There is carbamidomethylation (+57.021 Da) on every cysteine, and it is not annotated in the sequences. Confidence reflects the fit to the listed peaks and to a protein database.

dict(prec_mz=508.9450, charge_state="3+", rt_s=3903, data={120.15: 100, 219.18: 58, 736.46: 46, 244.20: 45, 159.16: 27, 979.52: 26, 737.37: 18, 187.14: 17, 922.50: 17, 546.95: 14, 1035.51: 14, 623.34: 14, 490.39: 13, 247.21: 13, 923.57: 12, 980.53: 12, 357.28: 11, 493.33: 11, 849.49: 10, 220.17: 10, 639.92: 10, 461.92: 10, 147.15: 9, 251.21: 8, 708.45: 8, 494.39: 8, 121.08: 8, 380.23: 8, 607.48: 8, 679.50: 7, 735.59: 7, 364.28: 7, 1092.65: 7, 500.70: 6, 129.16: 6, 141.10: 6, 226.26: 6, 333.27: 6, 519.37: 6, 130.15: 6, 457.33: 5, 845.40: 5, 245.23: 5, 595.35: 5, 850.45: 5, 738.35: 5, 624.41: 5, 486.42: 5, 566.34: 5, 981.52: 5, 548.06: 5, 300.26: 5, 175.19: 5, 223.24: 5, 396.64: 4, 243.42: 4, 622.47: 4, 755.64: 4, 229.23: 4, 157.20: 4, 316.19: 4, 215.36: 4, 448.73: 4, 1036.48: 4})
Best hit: FVGELGWELHIPK (confidence 99%)
Modified residues: none; Error: -0.3 ppm; Protein: Sarcosine dehydrogenase, mitochondrial (SARDH, Q9UL12); Position in protein: 729-741; Organism: Homo sapiens; Measured neutral mass: 1523.813 Da; Specificity: one end was not made by the enzyme
Peak identities: imm F at 120.15 | y1-H2O at 129.16 | y1 at 147.15 | imm W at 159.16 | a2 at 219.18 | y2-H2O at 226.26 | b2-H2O at 229.23 | y2 at 244.20 | b2 at 247.21 | y3 at 357.28 | y7(2+) at 461.92 | y8(2+) at 490.39 | y9(2+) at 546.95 | y5 at 607.48 | y11(2+) at 639.92 | y6 at 736.46 | y6 iso1 at 737.37 | y7 at 922.50 | y7 iso1 at 923.57 | y8 at 979.52 | y8 iso1 at 980.53 | y9 at 1092.65

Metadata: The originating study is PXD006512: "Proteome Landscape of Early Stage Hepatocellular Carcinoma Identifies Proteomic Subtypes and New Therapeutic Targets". The analysed material came from Homo sapiens. Digested with trypsin. MS/MS on Orbitrap Fusion, fragmentation by HCD. MS2 resolution: low (0.5 m/z tolerance).